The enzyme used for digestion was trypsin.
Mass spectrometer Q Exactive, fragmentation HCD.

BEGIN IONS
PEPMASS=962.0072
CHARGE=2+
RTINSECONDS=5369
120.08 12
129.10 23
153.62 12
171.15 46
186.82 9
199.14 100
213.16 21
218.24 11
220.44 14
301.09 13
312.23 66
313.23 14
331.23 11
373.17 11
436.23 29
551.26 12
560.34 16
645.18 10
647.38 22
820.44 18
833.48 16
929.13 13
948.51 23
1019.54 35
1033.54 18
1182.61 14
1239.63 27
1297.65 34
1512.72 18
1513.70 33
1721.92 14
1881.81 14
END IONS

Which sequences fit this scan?
VVLVSGEGYADSVSASALAK (secure, 99%)

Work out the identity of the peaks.
331.23 [y3], 560.34 [y6], 647.38 [y7], 833.48 [y9], 948.51 [y10], 1019.54 [y11], 1182.61 [y12], 1239.63 [y13], 1512.72 [y16], 199.14 [b2], 312.23 [b3], 129.10 [y1-H2O], 313.23 [y3-H2O], 171.15 [a2], 213.16 [internal VL], 373.17 [internal VSGE]

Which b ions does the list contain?
b2 and b3.

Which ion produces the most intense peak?
Identity of m/z 199.14: b2 - the first 2 residues (VV), charge 1+.

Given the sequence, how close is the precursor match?
Calc. m/z 962.0071, error +0.1 ppm.

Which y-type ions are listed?
y3, y6, y7, y9, y10, y11, y12, y13 and y16.